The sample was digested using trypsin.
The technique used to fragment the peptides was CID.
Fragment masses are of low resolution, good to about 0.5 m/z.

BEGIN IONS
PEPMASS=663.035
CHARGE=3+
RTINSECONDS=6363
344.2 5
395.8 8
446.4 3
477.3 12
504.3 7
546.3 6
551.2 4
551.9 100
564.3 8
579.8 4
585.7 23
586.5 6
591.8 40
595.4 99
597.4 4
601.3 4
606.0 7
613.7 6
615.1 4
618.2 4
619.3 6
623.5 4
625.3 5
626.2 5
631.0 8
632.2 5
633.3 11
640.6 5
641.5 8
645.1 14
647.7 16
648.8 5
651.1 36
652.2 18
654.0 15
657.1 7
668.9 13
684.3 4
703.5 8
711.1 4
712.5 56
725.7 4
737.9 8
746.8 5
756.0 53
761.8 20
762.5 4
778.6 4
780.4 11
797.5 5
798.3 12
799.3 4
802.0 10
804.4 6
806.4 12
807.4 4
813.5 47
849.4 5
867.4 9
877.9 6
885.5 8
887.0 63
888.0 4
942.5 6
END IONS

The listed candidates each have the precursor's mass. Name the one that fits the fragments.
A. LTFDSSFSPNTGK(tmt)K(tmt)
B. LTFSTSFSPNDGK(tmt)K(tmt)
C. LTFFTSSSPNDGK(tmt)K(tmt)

A (LTFDSSFSPNTGK(tmt)K(tmt)).

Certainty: very strong, 99%
Ion assignments:
b3-H2O: 344.2
b4: 477.3
b5-H2O: 546.3
y6^2: 551.9
b5: 564.3
y12^3: 591.8
y7^2: 595.4
b6-H2O: 633.3
b6: 651.1
b6 13C: 652.2
y8^2: 668.9
y9^2: 712.5
y10^2: 756.0
b7-H2O: 780.4
b7: 798.3
b7 13C: 799.3
b13^2: 806.4
y11^2: 813.5
b8-H2O: 867.4
b8: 885.5
y12^2: 887.0